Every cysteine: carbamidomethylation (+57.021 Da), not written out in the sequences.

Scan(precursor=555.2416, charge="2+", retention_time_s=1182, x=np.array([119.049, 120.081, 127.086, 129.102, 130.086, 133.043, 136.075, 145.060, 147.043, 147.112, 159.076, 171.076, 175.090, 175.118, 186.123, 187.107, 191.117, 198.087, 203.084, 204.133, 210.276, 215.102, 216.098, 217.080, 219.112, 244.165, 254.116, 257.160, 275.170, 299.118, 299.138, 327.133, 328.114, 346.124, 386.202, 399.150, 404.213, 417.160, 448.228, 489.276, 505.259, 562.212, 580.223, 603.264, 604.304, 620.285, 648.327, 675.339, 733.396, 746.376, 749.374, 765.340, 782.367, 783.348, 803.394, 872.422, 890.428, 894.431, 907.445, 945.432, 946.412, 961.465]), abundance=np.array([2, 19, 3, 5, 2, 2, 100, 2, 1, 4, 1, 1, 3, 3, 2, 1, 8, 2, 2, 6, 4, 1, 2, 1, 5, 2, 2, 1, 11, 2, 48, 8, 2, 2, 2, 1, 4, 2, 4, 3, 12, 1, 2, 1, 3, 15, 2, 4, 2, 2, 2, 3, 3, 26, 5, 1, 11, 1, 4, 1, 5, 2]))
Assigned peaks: 147.112 [y1+ +K]; 204.133 [y2+ +G]; 275.170 [y3+ +A]; 404.213 [y4+ +E]; 505.259 [y5+ +T]; 620.285 [y6+ +N[+0.9840]]; 783.348 [y7+ +Y]; 946.412 [y8+ +Y]; 327.133 [b2+ +YY]; 129.102 [y1-H2O+]; 130.086 [y1-NH3+]; 186.123 [y2-H2O+]; 187.107 [y2-NH3+]; 257.160 [y3-H2O+]; 386.202 [y4-H2O+]; 603.264 [y6-NH3+]; 765.340 [y7-H2O+]; 299.138 [a2+]; 217.080 [int(N[+0.9840]T)]; 328.114 [int(N[+0.9840]TE-H2O)]; 346.124 [int(N[+0.9840]TE)]; 417.160 [int(N[+0.9840]TEA)]; 136.075 [imm(Y)]
Possible peptides:
  YYYN[+0.9840]TEAGK	secure
Modifications: deamidation on N4; Molecular formula: C51H68N10O18; Theoretical neutral mass: 1108.4713 Da; Precursor mass error: -2.4 ppm; Matched intensity: 69%; Cleavages seen: 8 of 8; From protein: Actinia tenebrosa protease inhibitors (A0A6P8HC43); Measured neutral mass: 1108.469 Da; Residues the ladder does not order: none

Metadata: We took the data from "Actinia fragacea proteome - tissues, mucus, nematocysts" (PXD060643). Species: Actinia fragacea. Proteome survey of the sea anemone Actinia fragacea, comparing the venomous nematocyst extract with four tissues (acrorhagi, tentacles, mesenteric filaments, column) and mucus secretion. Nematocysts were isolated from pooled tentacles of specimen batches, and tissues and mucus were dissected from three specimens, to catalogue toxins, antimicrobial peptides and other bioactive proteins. Proteins were subjected to digestion with trypsin. Instrument: Q Exactive HF, HCD.